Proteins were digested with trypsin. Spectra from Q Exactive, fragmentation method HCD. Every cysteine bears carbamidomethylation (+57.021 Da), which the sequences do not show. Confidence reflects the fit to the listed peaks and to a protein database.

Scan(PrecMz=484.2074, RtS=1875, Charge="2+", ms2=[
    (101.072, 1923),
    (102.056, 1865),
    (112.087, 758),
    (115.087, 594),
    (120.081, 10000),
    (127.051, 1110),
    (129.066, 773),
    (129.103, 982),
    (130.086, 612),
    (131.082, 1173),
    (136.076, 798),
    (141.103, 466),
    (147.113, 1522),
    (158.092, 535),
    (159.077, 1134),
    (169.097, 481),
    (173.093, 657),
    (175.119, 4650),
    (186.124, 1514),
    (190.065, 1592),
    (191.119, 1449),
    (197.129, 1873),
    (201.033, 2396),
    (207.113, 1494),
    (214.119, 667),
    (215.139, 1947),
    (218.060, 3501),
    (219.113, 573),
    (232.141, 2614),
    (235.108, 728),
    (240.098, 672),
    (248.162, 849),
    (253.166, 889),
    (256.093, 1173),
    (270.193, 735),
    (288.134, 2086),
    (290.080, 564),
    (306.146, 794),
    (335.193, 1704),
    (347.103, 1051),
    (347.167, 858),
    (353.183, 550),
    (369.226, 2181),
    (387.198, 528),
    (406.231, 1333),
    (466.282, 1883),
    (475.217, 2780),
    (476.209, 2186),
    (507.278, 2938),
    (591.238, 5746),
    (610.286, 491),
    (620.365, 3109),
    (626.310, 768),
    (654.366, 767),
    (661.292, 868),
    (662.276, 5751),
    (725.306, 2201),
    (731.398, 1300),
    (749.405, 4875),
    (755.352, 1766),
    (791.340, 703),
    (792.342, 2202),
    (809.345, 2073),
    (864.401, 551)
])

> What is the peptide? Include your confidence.
- ASFAN(+0.98)EDGR (near certain)

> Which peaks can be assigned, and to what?
102.056: Imm-E
112.087: Imm-R-NH3
120.081: Imm-F
131.082: a2
158.092: y1-NH3
159.077: b2
175.119: y1
232.141: y2
288.134: b3-H2O
306.146: b3
347.167: y3
476.209: y4
591.238: y5
662.276: y6
791.340: y7-H2O
809.345: y7